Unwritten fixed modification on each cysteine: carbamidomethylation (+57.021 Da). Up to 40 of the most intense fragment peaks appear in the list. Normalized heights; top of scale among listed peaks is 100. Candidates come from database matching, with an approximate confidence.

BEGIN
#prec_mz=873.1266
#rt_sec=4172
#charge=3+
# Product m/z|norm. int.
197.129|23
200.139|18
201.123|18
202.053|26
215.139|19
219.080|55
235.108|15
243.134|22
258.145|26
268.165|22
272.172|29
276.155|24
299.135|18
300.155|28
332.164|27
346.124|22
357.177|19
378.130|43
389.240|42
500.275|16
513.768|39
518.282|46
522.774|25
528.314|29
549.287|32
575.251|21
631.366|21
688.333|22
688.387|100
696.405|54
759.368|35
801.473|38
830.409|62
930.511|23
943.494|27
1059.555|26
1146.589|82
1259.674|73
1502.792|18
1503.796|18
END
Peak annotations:
688.387,y6
1146.589,y10
1259.674,y11
830.409,b8
219.080,b2
518.282,y4
389.240,y3
801.473,y7
759.368,b7
300.155,int. DIA
943.494,b9
332.164,b3
1059.555,y9
258.145,y2-H2O
276.155,y2
930.511,y8
197.129,int. LT-H2O
268.165,b3-CH4SO
346.124,int. SEE
688.333,b6
243.134,int. EI
631.366,y5
575.251,b5
215.139,int. LT
357.177,int. LQD
201.123,int. IS
1503.796,y14 isotope
1502.792,y14
500.275,y4-H2O
First choice: AM[Oxidation]LQDIAALTAGSVISEEIGLELEK
Probability: 99%
Modified residues: oxidation on M2
Precursor error: +0.4 ppm
Intensity explained: 75%
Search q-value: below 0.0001
Order not fixed by the main ion series: A1-M2, Q4-D5, T10-A11, G12-V14, E24-K25

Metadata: The sample comes from Aliivibrio salmonicida LFI1238. Protein cleavage by trypsin. Peptides were fragmented with HCD and the spectra were recorded on Q Exactive.